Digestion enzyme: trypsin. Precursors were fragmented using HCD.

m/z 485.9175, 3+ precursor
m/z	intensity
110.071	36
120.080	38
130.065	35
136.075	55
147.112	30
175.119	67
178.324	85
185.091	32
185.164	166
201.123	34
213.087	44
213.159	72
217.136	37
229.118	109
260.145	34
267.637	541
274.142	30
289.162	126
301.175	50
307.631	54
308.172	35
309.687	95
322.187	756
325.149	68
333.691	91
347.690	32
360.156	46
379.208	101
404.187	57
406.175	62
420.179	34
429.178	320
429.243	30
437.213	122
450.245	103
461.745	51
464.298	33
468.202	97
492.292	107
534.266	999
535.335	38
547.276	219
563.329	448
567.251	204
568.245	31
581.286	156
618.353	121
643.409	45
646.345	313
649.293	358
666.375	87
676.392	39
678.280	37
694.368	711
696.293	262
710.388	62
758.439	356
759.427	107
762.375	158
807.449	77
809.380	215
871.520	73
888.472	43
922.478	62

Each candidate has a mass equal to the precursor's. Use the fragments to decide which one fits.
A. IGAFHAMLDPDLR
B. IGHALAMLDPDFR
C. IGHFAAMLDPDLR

Candidate B.

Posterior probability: 99%
Interpreted peaks: y4 at 534.266, y2 at 322.187, b7 at 694.368, y4^2 at 267.637, b6 at 563.329, y5 at 649.293, y6 at 762.375, y3 at 437.213, internal LD at 229.118, b5 at 492.292, b4 at 379.208, a7 at 666.375, b8 at 807.449, y5^2 at 325.149, y1 at 175.119, b9 at 922.478, b9^2 at 461.745, internal MLD at 360.156, internal DP at 213.087, imm F at 120.080, a6 at 535.335, imm H at 110.071, b3 at 308.172, internal LD-28 at 201.123, a5 at 464.298, b7^2 at 347.690, internal DP-28 at 185.091